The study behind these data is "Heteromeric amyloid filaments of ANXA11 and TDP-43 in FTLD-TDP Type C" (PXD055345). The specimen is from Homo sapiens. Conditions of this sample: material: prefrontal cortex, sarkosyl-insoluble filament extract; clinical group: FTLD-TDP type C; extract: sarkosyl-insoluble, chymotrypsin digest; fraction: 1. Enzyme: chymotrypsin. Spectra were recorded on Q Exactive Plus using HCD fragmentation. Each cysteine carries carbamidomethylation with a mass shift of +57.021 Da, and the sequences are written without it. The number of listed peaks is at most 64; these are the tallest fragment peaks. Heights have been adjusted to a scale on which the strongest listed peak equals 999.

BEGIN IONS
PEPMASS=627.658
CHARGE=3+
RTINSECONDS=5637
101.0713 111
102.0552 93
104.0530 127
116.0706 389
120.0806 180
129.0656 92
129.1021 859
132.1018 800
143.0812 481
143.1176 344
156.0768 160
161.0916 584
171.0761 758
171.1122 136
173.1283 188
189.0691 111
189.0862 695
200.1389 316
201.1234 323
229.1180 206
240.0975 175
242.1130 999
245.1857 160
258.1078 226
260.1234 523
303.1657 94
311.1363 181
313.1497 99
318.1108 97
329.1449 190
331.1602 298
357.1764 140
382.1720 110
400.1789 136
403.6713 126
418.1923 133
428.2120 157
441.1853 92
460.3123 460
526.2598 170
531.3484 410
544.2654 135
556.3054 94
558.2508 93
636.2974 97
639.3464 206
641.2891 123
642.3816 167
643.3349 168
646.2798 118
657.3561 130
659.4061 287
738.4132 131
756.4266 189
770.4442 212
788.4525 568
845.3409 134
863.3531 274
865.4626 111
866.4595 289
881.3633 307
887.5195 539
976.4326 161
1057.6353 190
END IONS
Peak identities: 132.1018 y1 +L, 245.1857 y2 +L, 460.3123 y4 +KS, 531.3484 y5 +A, 659.4061 y6 +Q, 788.4525 y7 +E, 887.5195 y8 +V, 189.0862 b2 +ST, 260.1234 b3 +A, 331.1602 b4 +A, 418.1923 b5 +S, 881.3633 b10, 642.3816 y6-NH3, 770.4442 y7-H2O, 171.0761 b2-H2O, 242.1130 b3-H2O, 313.1497 b4-H2O, 400.1789 b5-H2O, 558.2508 b7-H2O, 863.3531 b10-H2O, 976.4326 b11-H2O, 161.0916 a2, 303.1657 a4, 143.0812 internal AA, 143.1176 internal GL-CO, 171.1122 internal GL, 173.1283 internal SL-CO, 200.1389 internal AK, 201.1234 internal SL, 229.1180 internal VE, 240.0975 internal EQ-H2O, 258.1078 internal EQ, 311.1363 internal EQA-H2O, 329.1449 internal EQA, 357.1764 internal VEQ, 428.2120 internal VEQA, 101.0713 Imm-Q, 102.0552 Imm-E, 104.0530 Imm-M
Sequence: STAASGTTM(+15.99)GLVEQAKSLL
Conf.: 99%
Modifications: oxidation on M9
Calculated mass: 1879.9561 Da
Protein: Calcium/calmodulin-dependent protein kinase type II subunit beta (CAMK2B, Q13554)
Residues: 327-345
Protein's organism: Homo sapiens
Peptide ends: one end was not made by the enzyme
Residues the ladder does not order: S1-T2, G6-G10, K16-S17